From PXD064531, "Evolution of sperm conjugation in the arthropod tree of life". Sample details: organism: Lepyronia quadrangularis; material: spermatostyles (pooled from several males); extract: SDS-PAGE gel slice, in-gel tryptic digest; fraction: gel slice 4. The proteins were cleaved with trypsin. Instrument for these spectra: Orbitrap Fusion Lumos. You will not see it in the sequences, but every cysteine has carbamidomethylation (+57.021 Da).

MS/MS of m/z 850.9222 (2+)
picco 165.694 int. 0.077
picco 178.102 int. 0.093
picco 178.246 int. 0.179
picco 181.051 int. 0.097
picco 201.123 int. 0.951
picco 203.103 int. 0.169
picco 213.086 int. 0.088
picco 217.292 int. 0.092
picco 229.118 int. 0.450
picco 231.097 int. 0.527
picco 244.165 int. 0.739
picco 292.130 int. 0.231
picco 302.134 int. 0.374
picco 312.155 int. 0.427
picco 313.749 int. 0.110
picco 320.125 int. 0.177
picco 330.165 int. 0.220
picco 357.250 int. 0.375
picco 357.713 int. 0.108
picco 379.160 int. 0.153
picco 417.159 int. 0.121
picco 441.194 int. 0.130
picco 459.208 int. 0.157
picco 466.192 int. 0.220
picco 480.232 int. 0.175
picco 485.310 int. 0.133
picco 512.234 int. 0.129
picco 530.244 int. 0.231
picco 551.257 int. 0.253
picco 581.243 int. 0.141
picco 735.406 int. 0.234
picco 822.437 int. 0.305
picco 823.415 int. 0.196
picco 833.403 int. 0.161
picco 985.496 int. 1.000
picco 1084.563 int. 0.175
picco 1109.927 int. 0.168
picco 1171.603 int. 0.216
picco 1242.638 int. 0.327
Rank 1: DITEASVYSSYQLPK
Estimated confidence: confident
Close rivals: n/a
Modified residues: none; Mass error: -0.4 ppm; Backbone bonds with an ion: 11 of 14; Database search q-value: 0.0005; Neutral mass: 1699.830 Da; Order taken from the database: D1-I2, S10-Y11, P14-K15
Assigned peaks:
picco 165.694 int. 0.077 n/a
picco 178.102 int. 0.093 n/a
picco 178.246 int. 0.179 n/a
picco 181.051 int. 0.097 n/a
picco 201.123 int. 0.951 a2
picco 203.103 int. 0.169 int TE-CO
picco 213.086 int. 0.088 int TE-H2O
picco 217.292 int. 0.092 n/a
picco 229.118 int. 0.450 b2
picco 231.097 int. 0.527 int TE
picco 244.165 int. 0.739 y2
picco 292.130 int. 0.231 int YQ
picco 302.134 int. 0.374 int TEA
picco 312.155 int. 0.427 b3-H2O
picco 313.749 int. 0.110 n/a
picco 320.125 int. 0.177 n/a
picco 330.165 int. 0.220 b3
picco 357.250 int. 0.375 y3
picco 357.713 int. 0.108 n/a
picco 379.160 int. 0.153 int SYQ
picco 417.159 int. 0.121 n/a
picco 441.194 int. 0.130 b4-H2O
picco 459.208 int. 0.157 b4
picco 466.192 int. 0.220 int SSYQ
picco 480.232 int. 0.175 n/a
picco 485.310 int. 0.133 y4
picco 512.234 int. 0.129 b5-H2O
picco 530.244 int. 0.231 b5
picco 551.257 int. 0.253 n/a
picco 581.243 int. 0.141 n/a
picco 735.406 int. 0.234 y6
picco 822.437 int. 0.305 y7
picco 823.415 int. 0.196 n/a
picco 833.403 int. 0.161 n/a
picco 985.496 int. 1.000 y8
picco 1084.563 int. 0.175 y9
picco 1109.927 int. 0.168 n/a
picco 1171.603 int. 0.216 y10
picco 1242.638 int. 0.327 y11